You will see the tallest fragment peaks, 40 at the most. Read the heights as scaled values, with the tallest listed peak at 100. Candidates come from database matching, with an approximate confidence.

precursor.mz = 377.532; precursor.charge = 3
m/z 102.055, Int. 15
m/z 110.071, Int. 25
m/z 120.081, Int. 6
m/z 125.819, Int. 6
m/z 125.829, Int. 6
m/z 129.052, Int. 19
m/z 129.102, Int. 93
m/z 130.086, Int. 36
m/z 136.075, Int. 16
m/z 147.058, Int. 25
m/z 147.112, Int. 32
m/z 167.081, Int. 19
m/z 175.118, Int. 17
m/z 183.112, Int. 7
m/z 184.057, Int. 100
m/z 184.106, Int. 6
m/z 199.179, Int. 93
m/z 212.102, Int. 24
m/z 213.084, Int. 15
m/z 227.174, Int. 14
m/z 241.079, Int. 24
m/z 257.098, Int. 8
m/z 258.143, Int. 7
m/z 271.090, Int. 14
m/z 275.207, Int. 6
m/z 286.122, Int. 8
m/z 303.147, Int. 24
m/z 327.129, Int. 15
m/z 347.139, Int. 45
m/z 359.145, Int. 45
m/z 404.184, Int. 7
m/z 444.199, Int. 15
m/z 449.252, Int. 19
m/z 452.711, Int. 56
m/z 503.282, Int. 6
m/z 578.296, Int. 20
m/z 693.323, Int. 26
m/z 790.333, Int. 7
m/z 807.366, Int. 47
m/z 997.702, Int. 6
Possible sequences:
1. ILPNDEC(pam)KK [very likely, 90%]
PTMs: propionamide on C7
Formula: C48H83N13O16S
Bonds covered: 7 of 8
Neutral mass: 1129.574 Da
Residues the ladder does not order: none
Fragment annotation:
ion	m/z
Imm-E	102.06
y1-H2O	129.10
y1-NH3	130.09
y1	147.11
a2	199.18
b2	227.17
y2	275.21
int PND	327.13
y6++	404.18
y7-NH3++	444.20
y3	449.25
y7++	452.71
y4	578.30
y5	693.32
y6-NH3	790.33
y6	807.37

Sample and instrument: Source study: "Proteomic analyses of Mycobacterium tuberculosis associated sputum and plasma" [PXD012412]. Species in the dataset: Mycobacterium tuberculosis and Homo sapiens. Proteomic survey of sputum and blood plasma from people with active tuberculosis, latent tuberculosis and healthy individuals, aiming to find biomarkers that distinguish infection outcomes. Experimental condition: extract: FASP tryptic digest. Protein cleavage by trypsin. These are HCD spectra acquired on Q Exactive.